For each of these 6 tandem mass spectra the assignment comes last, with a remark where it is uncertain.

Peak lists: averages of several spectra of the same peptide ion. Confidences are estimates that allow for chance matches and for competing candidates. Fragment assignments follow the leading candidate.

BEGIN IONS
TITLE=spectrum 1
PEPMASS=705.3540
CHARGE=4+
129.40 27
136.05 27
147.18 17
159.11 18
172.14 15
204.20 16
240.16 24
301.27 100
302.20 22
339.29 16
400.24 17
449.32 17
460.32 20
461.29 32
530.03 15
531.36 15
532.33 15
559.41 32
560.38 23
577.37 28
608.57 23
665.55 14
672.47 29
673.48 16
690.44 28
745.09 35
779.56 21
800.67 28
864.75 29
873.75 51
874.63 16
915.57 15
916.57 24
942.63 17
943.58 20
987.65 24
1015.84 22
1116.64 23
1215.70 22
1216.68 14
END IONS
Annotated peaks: 147.18 -> y1; 204.20 -> y2; 301.27 -> y3; 665.55 -> y6; 779.56 -> y7; 916.57 -> y8; 987.65 -> y9; 1116.64 -> y10; 1215.70 -> y11; 608.57 -> y11 2+; 745.09 -> y13 2+; 873.75 -> y15 2+; 1015.84 -> y18 2+; 577.37 -> b5; 690.44 -> b6; 460.32 -> b4-H2O; 461.29 -> b4-NH3; 672.47 -> b6-H2O; 942.63 -> b9-H2O; 673.48 -> b6-H2O isotope; 1216.68 -> y11 isotope
Possible identities:
#1 QSFDVIVNGIEQC(+57.02)IVEAHNNLHPGK | 0.99

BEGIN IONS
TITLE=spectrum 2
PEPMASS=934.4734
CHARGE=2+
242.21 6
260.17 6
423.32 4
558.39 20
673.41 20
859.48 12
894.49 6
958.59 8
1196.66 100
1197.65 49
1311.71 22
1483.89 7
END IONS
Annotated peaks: 558.39 -> y5; 1196.66 -> y13; 1311.71 -> y14; 1483.89 -> y16; 894.49 -> b10-NH3; 1197.65 -> y13 isotope
Possible identities:
#1 LLSATADPAAVADGGPQGEK | 0.60

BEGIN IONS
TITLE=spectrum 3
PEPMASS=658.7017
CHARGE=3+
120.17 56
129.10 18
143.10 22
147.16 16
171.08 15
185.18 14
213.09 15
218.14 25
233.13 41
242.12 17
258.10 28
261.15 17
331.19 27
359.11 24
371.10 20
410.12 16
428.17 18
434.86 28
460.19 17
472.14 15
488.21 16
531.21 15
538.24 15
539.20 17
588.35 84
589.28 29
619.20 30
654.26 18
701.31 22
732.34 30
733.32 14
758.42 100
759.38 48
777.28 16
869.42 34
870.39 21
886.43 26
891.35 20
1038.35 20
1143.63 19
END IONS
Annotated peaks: 147.16 -> y1; 218.14 -> y2; 331.19 -> y3; 460.19 -> y4; 531.21 -> y5; 588.35 -> y6; 701.31 -> y7; 758.42 -> y8; 886.43 -> y9; 1143.63 -> y12; 261.15 -> b2; 619.20 -> b6; 732.34 -> b7; 488.21 -> b10 2+; 129.10 -> y1-H2O; 869.42 -> y9-NH3; 233.13 -> a2; 120.17 -> immonium F; 589.28 -> y6 isotope; 733.32 -> b7 isotope; 759.38 -> y8 isotope; 870.39 -> y9-NH3 isotope
Possible identities:
#1 LFGSN(+0.98)VLVSGLQGLGAEIAK | 0.99

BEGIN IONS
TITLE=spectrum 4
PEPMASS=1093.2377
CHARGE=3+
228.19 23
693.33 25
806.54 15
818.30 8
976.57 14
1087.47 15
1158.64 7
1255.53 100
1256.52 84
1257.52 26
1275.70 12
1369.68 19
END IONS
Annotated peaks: 818.30 -> y7; 1158.64 -> y11; 1255.53 -> y12; 228.19 -> b3; 693.33 -> b8; 806.54 -> b9; 976.57 -> b11; 1256.52 -> y12 isotope
Possible identities:
#1 LGGIPVGVIAVETQTVM(+15.99)Q(+0.98)VIPADPGQLDSAER | 0.45
#2 LGGIPVGVIAVETQ(+0.98)TVM(+15.99)QVIPADPGQLDSAER | 0.40
The site of the modification is ambiguous.

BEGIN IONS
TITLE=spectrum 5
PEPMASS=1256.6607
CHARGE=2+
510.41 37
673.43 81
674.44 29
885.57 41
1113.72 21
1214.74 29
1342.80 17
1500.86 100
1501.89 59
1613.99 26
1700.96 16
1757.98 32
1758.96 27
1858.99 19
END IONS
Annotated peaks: 673.43 -> y6; 885.57 -> y8; 1113.72 -> y10; 1214.74 -> y11; 1342.80 -> y12; 1500.86 -> y14; 1613.99 -> y15; 1700.96 -> y16; 1757.98 -> y17; 1858.99 -> y18; 510.41 -> b5; 674.44 -> y6 isotope; 1501.89 -> y14 isotope; 1758.96 -> y17 isotope
Possible identities:
#1 PISIVGSTGSIGTQTLDIVAENPDK | 0.90

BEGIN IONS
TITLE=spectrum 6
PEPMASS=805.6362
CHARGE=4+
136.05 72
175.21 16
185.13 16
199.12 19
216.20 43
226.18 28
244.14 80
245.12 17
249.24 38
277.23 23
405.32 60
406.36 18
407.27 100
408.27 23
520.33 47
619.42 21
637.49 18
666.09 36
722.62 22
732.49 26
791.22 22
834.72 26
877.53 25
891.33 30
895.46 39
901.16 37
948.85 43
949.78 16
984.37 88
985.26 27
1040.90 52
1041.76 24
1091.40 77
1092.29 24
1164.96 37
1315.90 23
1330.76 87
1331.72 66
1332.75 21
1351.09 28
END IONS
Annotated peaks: 175.21 -> y1; 405.32 -> y3; 619.42 -> y5; 732.49 -> y6; 895.46 -> y7; 1330.76 -> y11; 666.09 -> y11 2+; 722.62 -> y12 2+; 791.22 -> y13 2+; 834.72 -> y14 2+; 891.33 -> y15 2+; 948.85 -> y16 2+; 984.37 -> y17 2+; 1040.90 -> y18 2+; 1091.40 -> y19 2+; 1164.96 -> y20 2+; 244.14 -> b2; 407.27 -> b3; 226.18 -> b2-H2O; 216.20 -> a2; 520.33 -> y4 or b4; 877.53 -> y7-H2O or y23 3+; 901.16 -> y24 3+ or b24 3+; 1351.09 -> y24 2+ or b24 2+; 136.05 -> immonium Y; 406.36 -> y3 isotope; 408.27 -> b3 isotope; 1331.72 -> y11 isotope
Possible identities:
#1 NEYLAGDEFTLADLSHLPNSHYIVN(+0.98)TER | 0.99

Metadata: The sample was obtained from Zea mays. Fragmentation by HCD. Fragment masses are of low resolution, good to about 0.5 m/z.